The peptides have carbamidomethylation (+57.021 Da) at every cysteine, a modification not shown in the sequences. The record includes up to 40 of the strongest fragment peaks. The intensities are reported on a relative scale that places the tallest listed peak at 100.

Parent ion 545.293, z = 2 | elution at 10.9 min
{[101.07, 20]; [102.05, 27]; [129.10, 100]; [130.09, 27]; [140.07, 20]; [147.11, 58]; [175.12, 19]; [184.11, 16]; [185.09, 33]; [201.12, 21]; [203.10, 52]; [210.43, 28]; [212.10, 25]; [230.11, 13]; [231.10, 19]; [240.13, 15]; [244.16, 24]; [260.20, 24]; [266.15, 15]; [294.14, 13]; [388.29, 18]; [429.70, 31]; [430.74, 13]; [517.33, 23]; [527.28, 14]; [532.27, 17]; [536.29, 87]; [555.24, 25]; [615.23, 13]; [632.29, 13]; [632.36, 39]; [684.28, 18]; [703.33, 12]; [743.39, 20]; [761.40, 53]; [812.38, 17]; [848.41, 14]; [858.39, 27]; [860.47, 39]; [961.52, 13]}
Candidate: QTVEDEKLK (0.99)
Theoretical neutral mass: 1088.5714 Da; Share of listed intensity explained: 63%; Bonds covered: 8 of 8; Measured neutral mass: 1088.571 Da; Order taken from the database: none
Ion assignments: 147.11 = y1, 260.20 = y2, 388.29 = y3, 517.33 = y4, 632.36 = y5, 761.40 = y6, 860.47 = y7, 430.74 = y7^2, 961.52 = y8, 230.11 = b2, 129.10 = y1-H2O, 130.09 = y1-NH3, 743.39 = y6-H2O, 212.10 = b2-H2O, 555.24 = b5-H2O, 684.28 = b6-H2O, 812.38 = b7-H2O, 101.07 = a1, 536.29 = parent-H2O^2, 201.12 = int TV, 102.05 = E immonium

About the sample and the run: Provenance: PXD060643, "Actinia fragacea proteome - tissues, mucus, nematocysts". The sample originates from Actinia fragacea. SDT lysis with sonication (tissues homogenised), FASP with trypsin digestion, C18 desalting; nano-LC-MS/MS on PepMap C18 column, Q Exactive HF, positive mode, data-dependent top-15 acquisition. Experimental condition: material: nematocysts; extract: SDT buffer protein extract, trypsin digest. Cleavage enzyme: trypsin. For these measurements the instrument was Q Exactive HF.